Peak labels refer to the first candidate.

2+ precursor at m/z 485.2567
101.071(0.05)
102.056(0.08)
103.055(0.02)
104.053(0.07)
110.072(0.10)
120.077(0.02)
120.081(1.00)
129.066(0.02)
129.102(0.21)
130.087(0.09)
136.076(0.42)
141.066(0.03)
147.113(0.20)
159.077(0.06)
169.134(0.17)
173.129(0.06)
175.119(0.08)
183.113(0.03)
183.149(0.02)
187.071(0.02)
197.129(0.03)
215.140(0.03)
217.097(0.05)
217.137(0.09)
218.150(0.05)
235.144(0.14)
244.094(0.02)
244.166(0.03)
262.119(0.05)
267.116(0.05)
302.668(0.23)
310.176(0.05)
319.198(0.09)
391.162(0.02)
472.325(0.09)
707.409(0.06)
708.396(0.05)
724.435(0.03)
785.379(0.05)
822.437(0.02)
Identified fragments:
- 120.081: Imm-F
- 129.102: y1-H2O
- 147.113: y1
- 319.198: y3
- 130.087: y1-NH3
- 102.056: Imm-E
- 218.150: y2
- 708.396: y6
- 262.119: b2
- 391.162: b3
- 822.437: y7
Interpretation: FNEFITAK (secure)
Molecular formula: C46H68N10O13; Calculated monoisotopic mass: 968.4967 Da; Intensity explained: 47%; Measured neutral mass: 968.499 Da

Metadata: Recorded for this sample: organism: mouse gut metagenome; material: faeces. Proteins were subjected to digestion with trypsin. Fragmentation by HCD; spectra measured on Q Exactive HF.